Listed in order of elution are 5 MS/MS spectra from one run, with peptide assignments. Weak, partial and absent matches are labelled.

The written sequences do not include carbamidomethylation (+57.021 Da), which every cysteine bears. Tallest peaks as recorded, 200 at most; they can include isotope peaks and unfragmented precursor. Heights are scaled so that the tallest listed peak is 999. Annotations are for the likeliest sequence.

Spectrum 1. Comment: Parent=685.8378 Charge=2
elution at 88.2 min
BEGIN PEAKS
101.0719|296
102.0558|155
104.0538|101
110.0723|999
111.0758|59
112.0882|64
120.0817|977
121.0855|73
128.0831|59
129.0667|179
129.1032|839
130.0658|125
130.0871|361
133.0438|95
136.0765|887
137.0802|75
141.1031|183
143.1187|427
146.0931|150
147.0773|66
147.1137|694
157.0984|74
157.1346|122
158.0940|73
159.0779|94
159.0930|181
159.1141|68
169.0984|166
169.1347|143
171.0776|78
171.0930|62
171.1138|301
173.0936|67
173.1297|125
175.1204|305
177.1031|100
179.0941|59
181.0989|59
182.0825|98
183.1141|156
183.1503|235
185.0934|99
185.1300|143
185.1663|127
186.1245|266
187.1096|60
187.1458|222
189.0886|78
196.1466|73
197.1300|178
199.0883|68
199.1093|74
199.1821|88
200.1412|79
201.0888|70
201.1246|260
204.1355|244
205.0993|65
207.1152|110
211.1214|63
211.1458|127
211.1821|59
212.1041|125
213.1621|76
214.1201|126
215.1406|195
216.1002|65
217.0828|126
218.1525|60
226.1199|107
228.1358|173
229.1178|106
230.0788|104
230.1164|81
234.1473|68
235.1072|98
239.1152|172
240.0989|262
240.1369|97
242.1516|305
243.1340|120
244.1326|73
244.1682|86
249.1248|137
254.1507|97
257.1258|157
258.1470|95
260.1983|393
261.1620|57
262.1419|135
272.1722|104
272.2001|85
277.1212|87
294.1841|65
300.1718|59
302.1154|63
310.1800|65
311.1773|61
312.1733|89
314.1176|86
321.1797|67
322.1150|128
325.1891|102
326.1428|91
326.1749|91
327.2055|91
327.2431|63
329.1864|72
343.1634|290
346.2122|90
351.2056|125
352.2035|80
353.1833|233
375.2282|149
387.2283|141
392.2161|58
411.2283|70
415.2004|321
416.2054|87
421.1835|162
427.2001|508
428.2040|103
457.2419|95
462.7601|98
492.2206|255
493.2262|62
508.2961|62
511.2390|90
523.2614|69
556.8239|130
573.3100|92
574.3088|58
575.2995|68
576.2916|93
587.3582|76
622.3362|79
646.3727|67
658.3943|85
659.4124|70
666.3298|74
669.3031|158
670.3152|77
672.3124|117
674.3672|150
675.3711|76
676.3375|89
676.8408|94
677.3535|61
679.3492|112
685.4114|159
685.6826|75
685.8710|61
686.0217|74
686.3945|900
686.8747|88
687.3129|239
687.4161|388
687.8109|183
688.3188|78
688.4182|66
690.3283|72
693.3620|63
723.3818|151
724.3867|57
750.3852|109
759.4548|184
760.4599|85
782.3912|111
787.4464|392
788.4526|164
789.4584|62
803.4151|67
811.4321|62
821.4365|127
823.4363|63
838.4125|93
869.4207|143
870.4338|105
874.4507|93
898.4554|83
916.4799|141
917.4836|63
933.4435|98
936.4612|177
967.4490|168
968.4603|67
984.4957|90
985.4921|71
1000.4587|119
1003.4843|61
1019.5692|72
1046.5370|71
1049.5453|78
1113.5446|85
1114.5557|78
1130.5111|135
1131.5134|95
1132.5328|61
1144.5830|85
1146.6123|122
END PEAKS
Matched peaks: 147.1137 [y(1) +K], 204.1355 [y(2) +G], 351.2056 [y(3) +F], 511.2390 [y(4) +C], 669.3031 [y(6) +GT], 782.3912 [y(7) +L], 869.4207 [y(8) +S], 1000.4587 [y(9) +M], 1113.5446 [y(10) +L], 257.1258 [b(2) +QQ], 129.1032 [y(1)-H2O], 130.0871 [y(1)-NH3], 186.1245 [y(2)-H2O], 187.1096 [y(2)-NH3], 493.2262 [y(4)-H2O], 492.2206 [y(9)-NH3(2+)], 239.1152 [b(2)-H2O], 240.0989 [b(2)-NH3], 352.2035 [b(3)-H2O], 353.1833 [b(3)-NH3], 101.0719 [a(1)], 676.3375 [precursor-H2O(2+)], 240.1369 [internal SLG-H2O], 258.1470 [internal SLG], 104.0538 [immonium M], 120.0817 [immonium F], 133.0438 [immonium C(cam)], 121.0855 [immonium F isotope], 676.8408 [precursor-H2O(2+) isotope], 1114.5557 [y(10) isotope]
Match: QQLMSLGTCFGK isolated at M+1, probability 99%
Mods: only the fixed ones
Theoretical neutral mass: 1368.6530 Da
Intensity explained: 23%

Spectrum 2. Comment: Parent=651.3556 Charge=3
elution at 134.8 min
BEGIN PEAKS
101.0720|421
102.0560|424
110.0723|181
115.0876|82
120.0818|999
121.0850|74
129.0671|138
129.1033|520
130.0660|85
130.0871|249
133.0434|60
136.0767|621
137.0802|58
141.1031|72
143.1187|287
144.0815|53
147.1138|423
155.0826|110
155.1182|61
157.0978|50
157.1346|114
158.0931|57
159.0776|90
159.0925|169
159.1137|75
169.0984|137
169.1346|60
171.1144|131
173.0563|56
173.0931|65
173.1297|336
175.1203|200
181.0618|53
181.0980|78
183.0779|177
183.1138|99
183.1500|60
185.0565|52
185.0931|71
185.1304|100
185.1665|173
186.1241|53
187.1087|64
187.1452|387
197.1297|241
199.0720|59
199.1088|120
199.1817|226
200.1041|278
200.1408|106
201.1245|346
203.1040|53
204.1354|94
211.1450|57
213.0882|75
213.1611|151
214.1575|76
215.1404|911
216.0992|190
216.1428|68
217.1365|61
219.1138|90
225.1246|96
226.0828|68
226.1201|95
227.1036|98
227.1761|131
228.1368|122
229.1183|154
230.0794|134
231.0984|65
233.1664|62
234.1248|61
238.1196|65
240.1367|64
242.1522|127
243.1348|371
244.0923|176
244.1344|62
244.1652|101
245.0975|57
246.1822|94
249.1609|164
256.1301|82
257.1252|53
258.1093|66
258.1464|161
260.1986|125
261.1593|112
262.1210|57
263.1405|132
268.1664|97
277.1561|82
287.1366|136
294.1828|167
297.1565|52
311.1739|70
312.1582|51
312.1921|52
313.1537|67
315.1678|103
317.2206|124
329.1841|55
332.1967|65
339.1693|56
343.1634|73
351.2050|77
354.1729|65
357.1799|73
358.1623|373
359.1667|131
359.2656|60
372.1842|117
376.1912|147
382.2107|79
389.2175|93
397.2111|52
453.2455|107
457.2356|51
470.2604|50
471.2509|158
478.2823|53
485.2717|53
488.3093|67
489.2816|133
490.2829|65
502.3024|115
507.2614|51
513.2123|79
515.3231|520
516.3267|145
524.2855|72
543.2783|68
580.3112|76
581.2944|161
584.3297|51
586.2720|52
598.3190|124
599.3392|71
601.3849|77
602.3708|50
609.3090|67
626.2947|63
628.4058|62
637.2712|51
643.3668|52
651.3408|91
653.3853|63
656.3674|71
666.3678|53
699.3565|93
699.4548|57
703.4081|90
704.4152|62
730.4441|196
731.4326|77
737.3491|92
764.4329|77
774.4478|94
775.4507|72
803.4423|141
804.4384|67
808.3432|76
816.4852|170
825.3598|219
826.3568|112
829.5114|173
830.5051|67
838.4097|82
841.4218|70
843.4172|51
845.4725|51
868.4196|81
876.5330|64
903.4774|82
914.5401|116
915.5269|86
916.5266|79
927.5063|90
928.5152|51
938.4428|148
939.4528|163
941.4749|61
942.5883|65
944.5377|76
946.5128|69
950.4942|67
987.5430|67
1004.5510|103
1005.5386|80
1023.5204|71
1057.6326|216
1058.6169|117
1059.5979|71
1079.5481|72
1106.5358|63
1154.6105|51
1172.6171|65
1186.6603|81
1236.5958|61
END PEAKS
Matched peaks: 147.1138 [y(1) +K], 204.1354 [y(2) +G], 317.2206 [y(3) +L], 159.1137 [y(3)(2+)], 515.3231 [y(5) +PT], 628.4058 [y(6) +I], 914.5401 [y(9) +SQA], 185.0931 [b(2) +SP], 313.1537 [b(3) +Q], 825.3598 [b(7)], 938.4428 [b(8) +I], 129.1033 [y(1)-H2O], 130.0871 [y(1)-NH3], 186.1241 [y(2)-H2O], 187.1087 [y(2)-NH3], 201.1245 [y(4)-NH3(2+)], 249.1609 [y(5)-H2O(2+)], 1106.5358 [b(10)-H2O], 157.0978 [a(2)], 101.0720 [immonium Q], 159.0925 [immonium W], 516.3267 [y(5) isotope], 826.3568 [b(7) isotope], 939.4528 [b(8) isotope]
Match: SPQPDWNIVSQAIPTLGK isolated at M+1, probability 75%

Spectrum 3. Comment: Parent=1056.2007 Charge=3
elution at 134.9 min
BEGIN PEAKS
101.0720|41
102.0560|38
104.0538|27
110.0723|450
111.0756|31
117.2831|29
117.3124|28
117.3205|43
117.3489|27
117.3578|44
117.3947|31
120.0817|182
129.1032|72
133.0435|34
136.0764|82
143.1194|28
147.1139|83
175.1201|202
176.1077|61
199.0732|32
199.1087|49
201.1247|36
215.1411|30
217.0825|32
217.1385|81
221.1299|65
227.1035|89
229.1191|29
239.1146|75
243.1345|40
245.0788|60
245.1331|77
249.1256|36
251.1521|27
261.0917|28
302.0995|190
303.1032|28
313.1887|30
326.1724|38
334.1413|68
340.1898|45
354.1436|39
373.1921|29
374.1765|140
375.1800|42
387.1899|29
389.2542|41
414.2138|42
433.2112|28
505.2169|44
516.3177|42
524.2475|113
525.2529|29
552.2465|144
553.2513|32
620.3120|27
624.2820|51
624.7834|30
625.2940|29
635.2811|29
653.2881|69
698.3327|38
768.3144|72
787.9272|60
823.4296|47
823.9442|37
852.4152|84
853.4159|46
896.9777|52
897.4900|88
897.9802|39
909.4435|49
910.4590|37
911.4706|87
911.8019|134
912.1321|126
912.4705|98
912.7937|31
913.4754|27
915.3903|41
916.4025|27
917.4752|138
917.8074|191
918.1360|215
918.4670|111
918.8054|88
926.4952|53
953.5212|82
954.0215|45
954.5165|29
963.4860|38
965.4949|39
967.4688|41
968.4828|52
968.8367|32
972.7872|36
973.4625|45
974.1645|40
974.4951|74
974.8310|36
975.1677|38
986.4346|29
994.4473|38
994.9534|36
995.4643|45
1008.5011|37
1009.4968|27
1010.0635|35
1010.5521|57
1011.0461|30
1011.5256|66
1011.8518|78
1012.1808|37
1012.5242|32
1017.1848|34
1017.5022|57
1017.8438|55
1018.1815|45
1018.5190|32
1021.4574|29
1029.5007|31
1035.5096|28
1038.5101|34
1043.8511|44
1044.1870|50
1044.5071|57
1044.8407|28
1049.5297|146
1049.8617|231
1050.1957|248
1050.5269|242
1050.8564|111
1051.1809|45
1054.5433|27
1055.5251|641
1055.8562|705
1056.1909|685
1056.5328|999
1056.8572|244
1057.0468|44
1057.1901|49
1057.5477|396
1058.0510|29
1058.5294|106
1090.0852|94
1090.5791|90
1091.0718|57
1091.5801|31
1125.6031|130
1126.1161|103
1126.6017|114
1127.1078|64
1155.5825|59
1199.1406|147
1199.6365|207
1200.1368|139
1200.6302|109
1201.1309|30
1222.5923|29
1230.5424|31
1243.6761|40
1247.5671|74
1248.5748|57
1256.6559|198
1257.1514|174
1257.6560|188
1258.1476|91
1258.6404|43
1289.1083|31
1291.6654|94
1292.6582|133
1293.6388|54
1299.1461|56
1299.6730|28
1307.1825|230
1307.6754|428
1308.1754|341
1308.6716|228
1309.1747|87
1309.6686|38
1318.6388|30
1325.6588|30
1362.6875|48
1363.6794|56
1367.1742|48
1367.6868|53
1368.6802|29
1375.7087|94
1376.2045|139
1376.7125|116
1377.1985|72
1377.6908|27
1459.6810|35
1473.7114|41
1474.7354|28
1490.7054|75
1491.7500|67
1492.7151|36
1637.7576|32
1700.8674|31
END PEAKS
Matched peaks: 175.1201 [y(1) +R], 516.3177 [y(4) +IVE], 926.4952 [y(8)], 787.9272 [y(13)(2+)], 823.4296 [y(14)(2+) +A], 896.9777 [y(15)(2+) +F], 953.5212 [y(16)(2+) +L], 1010.0635 [y(17)(2+) +L], 1090.0852 [y(18)(2+) +C], 1125.6031 [y(19)(2+) +A], 1199.1406 [y(20)(2+) +F], 1256.6559 [y(21)(2+) +D], 1307.1825 [y(22)(2+) +T], 1375.7087 [y(23)(2+) +H], 1017.1848 [y(26)(3+) +EGL], 245.0788 [b(2) +DE], 302.0995 [b(3) +G], 552.2465 [b(5) +LH], 653.2881 [b(6) +T], 768.3144 [b(7) +D], 915.3903 [b(8) +F], 986.4346 [b(9) +A], 1307.6754 [y(11)-NH3], 1367.1742 [y(23)-NH3(2+)], 635.2811 [b(6)-H2O], 217.0825 [a(2)], 524.2475 [a(5)], 625.2940 [a(6)], 1049.5297 [precursor-H2O(3+)], 1055.5251 [precursor(3+)], 199.1087 [internal PE-CO], 201.1247 [internal VE-CO], 215.1411 [internal EI-CO], 227.1035 [internal PE], 229.1191 [internal VE], 239.1146 [internal HT], 243.1345 [internal EI], 251.1521 [internal LH], 334.1413 [internal DFA], 340.1898 [internal PEI], 354.1436 [internal HTD], 101.0720 [immonium Q], 102.0560 [immonium E], 110.0723 [immonium H], 120.0817 [immonium F], 133.0435 [immonium C(cam)], 111.0756 [immonium H isotope], 303.1032 [b(3) isotope], 525.2529 [a(5) isotope], 553.2513 [b(5) isotope], 954.0215 [y(16)(2+) isotope], 954.5165 [y(16)(2+) 2nd isotope], 1049.8617 [precursor-H2O(3+) isotope], 1050.1957 [precursor-H2O(3+) 2nd isotope], 1050.5269 [precursor-H2O(3+) 3rd isotope], 1055.8562 [precursor(3+) isotope], 1056.1909 [precursor(3+) 2nd isotope], 1056.5328 [precursor(3+) 3rd isotope], 1090.5791 [y(18)(2+) isotope], 1091.0718 [y(18)(2+) 2nd isotope], 1091.5801 [y(18)(2+) 3rd isotope], 1199.6365 [y(20)(2+) isotope], 1200.1368 [y(20)(2+) 2nd isotope], 1200.6302 [y(20)(2+) 3rd isotope], 1257.1514 [y(21)(2+) isotope], 1257.6560 [y(21)(2+) 2nd isotope], 1258.1476 [y(21)(2+) 3rd isotope], 1308.6716 [y(11)-NH3 isotope], 1309.6686 [y(11)-NH3 2nd isotope], 1367.6868 [y(23)-NH3(2+) isotope], 1376.2045 [y(23)(2+) isotope], 1376.7125 [y(23)(2+) 2nd isotope]
Match: DEGLHTDFACLLFAHLQNRPSPEIVER isolated at M+2, probability 99%
Mods: only the fixed ones
Theoretical neutral mass: 3163.5509 Da
Intensity explained: 56%

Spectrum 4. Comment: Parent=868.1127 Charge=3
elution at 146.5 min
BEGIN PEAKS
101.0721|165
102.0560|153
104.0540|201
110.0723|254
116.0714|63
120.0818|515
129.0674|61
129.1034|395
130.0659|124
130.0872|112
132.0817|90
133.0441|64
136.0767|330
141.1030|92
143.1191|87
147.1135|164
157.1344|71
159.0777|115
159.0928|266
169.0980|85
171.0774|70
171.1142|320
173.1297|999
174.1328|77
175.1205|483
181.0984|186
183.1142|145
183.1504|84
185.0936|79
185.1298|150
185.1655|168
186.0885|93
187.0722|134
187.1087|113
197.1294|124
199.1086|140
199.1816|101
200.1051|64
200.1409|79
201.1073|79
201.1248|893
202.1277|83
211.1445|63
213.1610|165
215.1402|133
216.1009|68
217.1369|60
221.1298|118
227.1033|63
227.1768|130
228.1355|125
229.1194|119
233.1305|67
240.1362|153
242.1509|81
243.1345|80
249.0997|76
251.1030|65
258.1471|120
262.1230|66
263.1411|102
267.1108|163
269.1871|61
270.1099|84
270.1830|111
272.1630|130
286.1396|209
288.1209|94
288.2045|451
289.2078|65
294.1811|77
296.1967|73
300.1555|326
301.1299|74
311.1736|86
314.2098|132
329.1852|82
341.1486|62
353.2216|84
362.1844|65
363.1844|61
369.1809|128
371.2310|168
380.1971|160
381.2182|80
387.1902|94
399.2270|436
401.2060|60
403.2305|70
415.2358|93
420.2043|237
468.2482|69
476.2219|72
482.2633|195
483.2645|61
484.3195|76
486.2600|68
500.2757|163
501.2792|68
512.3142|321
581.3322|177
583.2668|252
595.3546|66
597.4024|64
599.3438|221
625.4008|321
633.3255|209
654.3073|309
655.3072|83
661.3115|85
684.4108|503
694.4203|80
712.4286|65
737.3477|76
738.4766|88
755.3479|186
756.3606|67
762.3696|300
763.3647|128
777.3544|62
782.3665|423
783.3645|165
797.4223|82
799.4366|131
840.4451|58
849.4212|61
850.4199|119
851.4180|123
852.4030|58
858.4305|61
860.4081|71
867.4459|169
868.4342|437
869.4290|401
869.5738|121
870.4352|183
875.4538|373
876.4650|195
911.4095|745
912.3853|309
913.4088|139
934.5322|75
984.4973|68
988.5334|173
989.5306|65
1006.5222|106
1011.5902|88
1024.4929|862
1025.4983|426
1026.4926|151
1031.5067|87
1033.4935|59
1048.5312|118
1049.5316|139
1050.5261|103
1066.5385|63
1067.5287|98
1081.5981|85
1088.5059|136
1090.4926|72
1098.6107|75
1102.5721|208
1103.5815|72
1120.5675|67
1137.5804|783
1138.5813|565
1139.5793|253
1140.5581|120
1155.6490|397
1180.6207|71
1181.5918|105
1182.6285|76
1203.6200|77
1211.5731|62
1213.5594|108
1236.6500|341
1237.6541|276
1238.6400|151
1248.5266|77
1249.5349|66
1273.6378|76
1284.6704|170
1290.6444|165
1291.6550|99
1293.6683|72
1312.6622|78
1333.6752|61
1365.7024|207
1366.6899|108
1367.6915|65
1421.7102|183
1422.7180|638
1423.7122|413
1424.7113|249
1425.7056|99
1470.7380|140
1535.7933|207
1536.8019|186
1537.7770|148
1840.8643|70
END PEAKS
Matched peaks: 175.1205 [y(1) +R], 288.2045 [y(2) +L], 403.2305 [y(3) +D], 633.3255 [y(5) +TE], 762.3696 [y(6) +E], 875.4538 [y(7) +L], 988.5334 [y(8) +L], 1102.5721 [y(9) +N], 1203.6200 [y(10) +T], 1290.6444 [y(11) +S], 1421.7102 [y(12) +M], 267.1108 [b(2) +EH], 380.1971 [b(3) +L], 755.3479 [b(6) +FNN], 1066.5385 [b(9) +LPT], 984.4973 [b(17)(2+)], 858.4305 [y(7)-NH3], 486.2600 [y(8)-NH3(2+)], 1273.6378 [y(11)-NH3], 249.0997 [b(2)-H2O], 362.1844 [b(3)-H2O], 737.3477 [b(6)-H2O], 369.1809 [b(6)-H2O(2+)], 850.4199 [b(7)-H2O], 851.4180 [b(7)-NH3], 1048.5312 [b(9)-H2O], 1049.5316 [b(9)-NH3], 102.0560 [a(1)], 867.4459 [precursor(3+)], 104.0540 [immonium M], 110.0723 [immonium H], 120.0818 [immonium F], 289.2078 [y(2) isotope], 876.4650 [y(7) isotope], 989.5306 [y(8) isotope], 1050.5261 [b(9)-NH3 isotope], 1103.5815 [y(9) isotope], 1291.6550 [y(11) isotope], 1422.7180 [y(12) isotope], 1423.7122 [y(12) 2nd isotope], 1424.7113 [y(12) 3rd isotope]
Match: EHLFNNLPTIMSTNLLETEDLR isolated at M+2, probability 99%
Mods: none
Theoretical neutral mass: 2599.2952 Da
Intensity explained: 23%

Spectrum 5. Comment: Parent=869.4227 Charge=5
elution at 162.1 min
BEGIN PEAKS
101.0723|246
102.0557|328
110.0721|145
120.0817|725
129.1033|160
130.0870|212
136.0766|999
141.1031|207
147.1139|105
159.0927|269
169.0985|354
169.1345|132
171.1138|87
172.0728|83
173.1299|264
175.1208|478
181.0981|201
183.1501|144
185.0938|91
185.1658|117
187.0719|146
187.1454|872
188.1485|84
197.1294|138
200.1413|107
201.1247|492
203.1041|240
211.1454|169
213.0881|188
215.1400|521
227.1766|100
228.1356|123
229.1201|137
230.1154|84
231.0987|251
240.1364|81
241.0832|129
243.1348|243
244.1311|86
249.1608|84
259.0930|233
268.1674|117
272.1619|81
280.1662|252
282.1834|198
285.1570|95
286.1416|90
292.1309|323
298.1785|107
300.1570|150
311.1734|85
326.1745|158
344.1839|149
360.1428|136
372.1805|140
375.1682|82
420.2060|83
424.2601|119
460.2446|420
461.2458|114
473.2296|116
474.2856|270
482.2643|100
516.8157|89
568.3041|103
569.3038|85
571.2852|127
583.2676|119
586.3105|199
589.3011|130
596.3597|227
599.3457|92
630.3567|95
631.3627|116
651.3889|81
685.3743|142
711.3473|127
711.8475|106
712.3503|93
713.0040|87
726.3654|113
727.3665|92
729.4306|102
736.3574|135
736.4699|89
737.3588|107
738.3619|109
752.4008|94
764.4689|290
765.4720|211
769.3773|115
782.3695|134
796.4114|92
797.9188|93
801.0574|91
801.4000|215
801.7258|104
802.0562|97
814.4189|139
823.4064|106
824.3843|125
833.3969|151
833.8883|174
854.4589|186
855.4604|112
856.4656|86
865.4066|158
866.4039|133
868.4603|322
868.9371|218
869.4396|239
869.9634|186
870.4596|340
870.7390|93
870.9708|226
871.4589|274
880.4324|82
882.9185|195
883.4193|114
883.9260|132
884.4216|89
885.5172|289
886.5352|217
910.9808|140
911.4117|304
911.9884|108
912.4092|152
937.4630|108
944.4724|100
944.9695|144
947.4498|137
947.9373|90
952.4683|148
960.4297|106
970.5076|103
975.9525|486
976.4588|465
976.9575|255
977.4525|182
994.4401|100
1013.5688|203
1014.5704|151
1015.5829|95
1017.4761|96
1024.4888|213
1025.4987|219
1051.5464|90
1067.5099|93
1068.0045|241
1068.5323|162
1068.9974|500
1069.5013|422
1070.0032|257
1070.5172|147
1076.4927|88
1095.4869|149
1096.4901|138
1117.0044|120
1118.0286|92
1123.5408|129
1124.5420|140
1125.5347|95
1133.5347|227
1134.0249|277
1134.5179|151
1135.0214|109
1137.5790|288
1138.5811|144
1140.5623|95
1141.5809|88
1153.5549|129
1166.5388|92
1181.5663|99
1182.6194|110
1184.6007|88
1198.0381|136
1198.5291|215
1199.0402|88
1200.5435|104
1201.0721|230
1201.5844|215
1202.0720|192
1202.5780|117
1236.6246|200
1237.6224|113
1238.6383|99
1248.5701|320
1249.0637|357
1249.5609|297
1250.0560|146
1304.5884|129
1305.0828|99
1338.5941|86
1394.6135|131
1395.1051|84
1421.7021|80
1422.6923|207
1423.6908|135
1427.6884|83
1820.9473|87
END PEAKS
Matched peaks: 175.1208 [y(1) +R], 474.2856 [y(3) +WL], 589.3011 [y(4) +D], 726.3654 [y(5) +H], 854.4589 [y(6) +K], 1421.7021 [y(11)], 711.3473 [y(11)(2+)], 833.3969 [y(13)(2+) +ED], 882.9185 [y(14)(2+) +V], 947.4498 [y(15)(2+) +E], 975.9525 [y(16)(2+) +G], 1068.9974 [y(17)(2+) +W], 713.0040 [y(17)(3+)], 1133.5347 [y(18)(2+) +E], 1198.0381 [y(19)(2+) +E], 1248.5701 [y(20)(2+) +T], 215.1400 [b(2) +TL], 344.1839 [b(3) +E], 473.2296 [b(4) +E], 586.3105 [b(5) +L], 685.3743 [b(6) +V], 814.4189 [b(7) +E], 952.4683 [y(7)-NH3], 1051.5464 [y(8)-NH3], 824.3843 [y(13)-H2O(2+)], 197.1294 [b(2)-H2O], 326.1745 [b(3)-H2O], 568.3041 [b(5)-H2O], 796.4114 [b(7)-H2O], 187.1454 [a(2)], 865.4066 [precursor-H2O(5+)], 285.1570 [internal LGN], 286.1416 [internal GEV], 300.1570 [internal ELG], 360.1428 [internal TEE], 372.1805 [internal LEE], 101.0723 [immonium Q], 102.0557 [immonium E], 110.0721 [immonium H], 136.0766 [immonium Y], 159.0927 [immonium W], 188.1485 [a(2) isotope], 569.3038 [b(5)-H2O isotope], 711.8475 [y(11)(2+) isotope], 712.3503 [y(11)(2+) 2nd isotope], 727.3665 [y(5) isotope], 855.4604 [y(6) isotope], 856.4656 [y(6) 2nd isotope], 883.4193 [y(14)(2+) isotope], 883.9260 [y(14)(2+) 2nd isotope], 884.4216 [y(14)(2+) 3rd isotope], 976.4588 [y(16)(2+) isotope], 976.9575 [y(16)(2+) 2nd isotope], 977.4525 [y(16)(2+) 3rd isotope], 1069.5013 [y(17)(2+) isotope], 1070.0032 [y(17)(2+) 2nd isotope], 1249.0637 [y(20)(2+) isotope], 1249.5609 [y(20)(2+) 2nd isotope], 1250.0560 [y(20)(2+) 3rd isotope]
Match: TLEELVELGNLETIYQTEEWGEVEDTHDVDKHDWLR isolated at M+2, probability 90%; or TLEELVELGNLETIYQ[Deamidated]TEEWGEVEDTHDVDKHDWLR isolated at M+1, probability 5%
Mods: none
Theoretical neutral mass: 4340.0397 Da
Intensity explained: 37%

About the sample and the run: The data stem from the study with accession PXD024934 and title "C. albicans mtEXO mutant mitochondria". The sample was obtained from Candida albicans. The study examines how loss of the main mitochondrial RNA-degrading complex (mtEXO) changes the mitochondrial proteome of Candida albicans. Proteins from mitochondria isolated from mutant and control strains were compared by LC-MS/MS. Sample details: material: isolated mitochondria; extract: FASP trypsin digest. The digest was prepared with trypsin. Instrument: LTQ Orbitrap Elite, HCD.